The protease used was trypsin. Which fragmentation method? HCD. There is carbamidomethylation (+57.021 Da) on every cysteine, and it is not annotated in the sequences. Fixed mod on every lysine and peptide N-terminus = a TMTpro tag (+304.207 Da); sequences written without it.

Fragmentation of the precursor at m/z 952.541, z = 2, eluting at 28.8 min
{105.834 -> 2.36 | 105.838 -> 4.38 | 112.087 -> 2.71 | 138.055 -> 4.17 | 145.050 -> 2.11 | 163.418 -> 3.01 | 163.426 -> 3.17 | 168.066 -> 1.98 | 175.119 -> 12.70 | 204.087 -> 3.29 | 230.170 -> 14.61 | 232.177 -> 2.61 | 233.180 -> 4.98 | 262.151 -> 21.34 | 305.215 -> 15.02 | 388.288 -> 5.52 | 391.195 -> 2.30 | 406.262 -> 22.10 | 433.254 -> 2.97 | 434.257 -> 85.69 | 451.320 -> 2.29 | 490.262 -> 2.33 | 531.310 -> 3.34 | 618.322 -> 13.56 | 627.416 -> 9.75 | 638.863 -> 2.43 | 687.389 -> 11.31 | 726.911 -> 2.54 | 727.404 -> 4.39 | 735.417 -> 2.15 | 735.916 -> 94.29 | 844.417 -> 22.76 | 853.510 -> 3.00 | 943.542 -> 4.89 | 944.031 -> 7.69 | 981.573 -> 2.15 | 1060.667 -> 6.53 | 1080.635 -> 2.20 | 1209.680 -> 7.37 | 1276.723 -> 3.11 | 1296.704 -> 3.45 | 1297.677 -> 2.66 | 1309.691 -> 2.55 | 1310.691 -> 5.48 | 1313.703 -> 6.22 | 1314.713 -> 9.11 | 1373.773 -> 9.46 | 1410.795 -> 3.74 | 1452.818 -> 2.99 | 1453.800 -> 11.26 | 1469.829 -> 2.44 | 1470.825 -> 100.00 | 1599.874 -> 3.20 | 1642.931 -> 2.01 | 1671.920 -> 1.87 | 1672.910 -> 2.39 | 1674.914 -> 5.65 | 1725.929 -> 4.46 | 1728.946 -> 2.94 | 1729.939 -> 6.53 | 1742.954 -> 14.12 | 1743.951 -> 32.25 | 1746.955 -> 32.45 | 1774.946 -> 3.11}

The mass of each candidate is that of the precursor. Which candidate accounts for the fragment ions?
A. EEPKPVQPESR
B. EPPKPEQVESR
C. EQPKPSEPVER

B.

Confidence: secure, 99%
Labelled peaks: 112.087 is imm. R-NH3; 175.119 is y1; 262.151 is y2; 305.215 is whole tag; 391.195 is y3; 406.262 is a1; 434.257 is b1; 490.262 is y4; 531.310 is b2; 618.322 is y5; 627.416 is int. PPK; 638.863 is y8²⁺; 687.389 is y9²⁺; 726.911 is y10-H2O²⁺; 727.404 is y10-NH3²⁺; 735.916 is y10²⁺; 844.417 is y7; 853.510 is int. PPKPE; 943.542 is prec-H2O²⁺; 944.031 is prec-NH3²⁺; 981.573 is int. PPKPEQ; 1060.667 is b4; 1276.723 is y8; 1373.773 is y9; 1452.818 is y10-H2O; 1453.800 is y10-NH3; 1470.825 is y10; 1642.931 is b9